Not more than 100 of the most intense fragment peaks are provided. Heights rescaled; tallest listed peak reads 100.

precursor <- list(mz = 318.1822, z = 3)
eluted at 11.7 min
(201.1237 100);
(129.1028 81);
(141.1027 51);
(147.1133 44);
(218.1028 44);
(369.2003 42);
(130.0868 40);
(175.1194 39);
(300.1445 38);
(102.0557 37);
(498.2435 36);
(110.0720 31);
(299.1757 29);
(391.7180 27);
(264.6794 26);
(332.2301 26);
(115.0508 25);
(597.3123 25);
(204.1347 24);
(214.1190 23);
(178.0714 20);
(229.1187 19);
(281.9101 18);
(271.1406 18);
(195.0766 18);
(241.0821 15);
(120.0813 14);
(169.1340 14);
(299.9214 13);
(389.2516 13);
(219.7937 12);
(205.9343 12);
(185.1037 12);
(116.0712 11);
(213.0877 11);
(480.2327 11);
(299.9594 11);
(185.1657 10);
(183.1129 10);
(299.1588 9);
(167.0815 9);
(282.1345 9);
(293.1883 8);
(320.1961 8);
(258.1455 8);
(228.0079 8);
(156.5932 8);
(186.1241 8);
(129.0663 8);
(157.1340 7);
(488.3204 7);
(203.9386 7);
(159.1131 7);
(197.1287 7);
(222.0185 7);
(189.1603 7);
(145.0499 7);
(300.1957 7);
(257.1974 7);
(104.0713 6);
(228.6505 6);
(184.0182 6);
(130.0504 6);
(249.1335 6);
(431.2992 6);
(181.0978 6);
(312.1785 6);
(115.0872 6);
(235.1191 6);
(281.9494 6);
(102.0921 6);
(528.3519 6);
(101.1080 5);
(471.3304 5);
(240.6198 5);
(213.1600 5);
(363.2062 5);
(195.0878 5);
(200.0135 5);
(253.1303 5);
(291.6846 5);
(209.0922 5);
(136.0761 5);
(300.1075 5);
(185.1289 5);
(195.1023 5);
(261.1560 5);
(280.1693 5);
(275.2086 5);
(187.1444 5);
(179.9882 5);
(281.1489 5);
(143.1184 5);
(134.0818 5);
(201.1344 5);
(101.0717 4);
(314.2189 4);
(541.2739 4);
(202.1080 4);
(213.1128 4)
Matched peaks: y1 at 175.12; y2 at 312.18; y2^2+ at 156.59; y3 at 369.20; y3^2+ at 185.10; y4 at 498.24; y5 at 597.31; y5^2+ at 299.16; y4-H2O at 480.23; y4-H2O^2+ at 240.62; immonium E at 102.06; immonium H at 110.07
Possible sequences:
- LK[GG]VEGHR | 0.98
Modifications: a diglycine remnant of ubiquitin on K2
Molecular formula: C40H69N15O12
Monoisotopic mass: 951.5250 Da
Precursor error: -0.3 ppm
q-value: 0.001
Taxon: Homo sapiens
Measured neutral mass: 951.525 Da

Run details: Species: Homo sapiens. The sample: strain: U2OS; material: cells; treatment: MG132 (proteasome inhibitor); dose: 10 µM; time: 4 h; medium: DMEM with 10% fetal bovine serum; extract: diGly (K-ε-GG) antibody enrichment; fraction: pool P2. Proteins were subjected to digestion with trypsin. MS instrument: Q Exactive | fragmentation: HCD.